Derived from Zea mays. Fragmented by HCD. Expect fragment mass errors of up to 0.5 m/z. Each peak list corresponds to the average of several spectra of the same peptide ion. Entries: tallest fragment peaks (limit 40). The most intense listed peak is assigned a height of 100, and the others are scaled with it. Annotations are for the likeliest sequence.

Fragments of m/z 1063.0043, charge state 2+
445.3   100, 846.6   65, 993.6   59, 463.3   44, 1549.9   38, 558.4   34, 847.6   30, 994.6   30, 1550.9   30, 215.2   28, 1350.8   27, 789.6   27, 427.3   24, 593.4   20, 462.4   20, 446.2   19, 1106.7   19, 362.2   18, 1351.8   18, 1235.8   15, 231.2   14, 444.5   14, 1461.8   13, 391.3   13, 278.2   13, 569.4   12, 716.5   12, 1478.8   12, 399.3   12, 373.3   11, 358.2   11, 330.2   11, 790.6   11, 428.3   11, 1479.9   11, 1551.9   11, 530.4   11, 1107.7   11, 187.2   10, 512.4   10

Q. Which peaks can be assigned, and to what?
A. b2 (231.2); y2 (278.2); b3 (362.2); y3-H2O (373.3); y3 (391.3); y4-H2O (444.5); b4-H2O (445.3); b4-H2O isotope (446.2); y4 (462.4); b4 (463.3); b5-H2O (558.4); y5 (593.4); y7 (789.6); y7 isotope (790.6); y8 (846.6); y8 isotope (847.6); y9 (993.6); y9 isotope (994.6); y10 (1106.7); y10 isotope (1107.7); y11 (1235.8); y12 (1350.8); y12 isotope (1351.8); y13-NH3 (1461.8); y13 (1478.8); y13 isotope (1479.9); y14 (1549.9); y14 isotope (1550.9)

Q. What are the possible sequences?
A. DDMTIAQDEIFGPVMALMK (prob. 99%)

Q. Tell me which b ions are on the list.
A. b2, b3 and b4.

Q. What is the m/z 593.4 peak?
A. What appears at m/z 593.4 is y5, namely the last 5 residues (MALMK), charge 1+.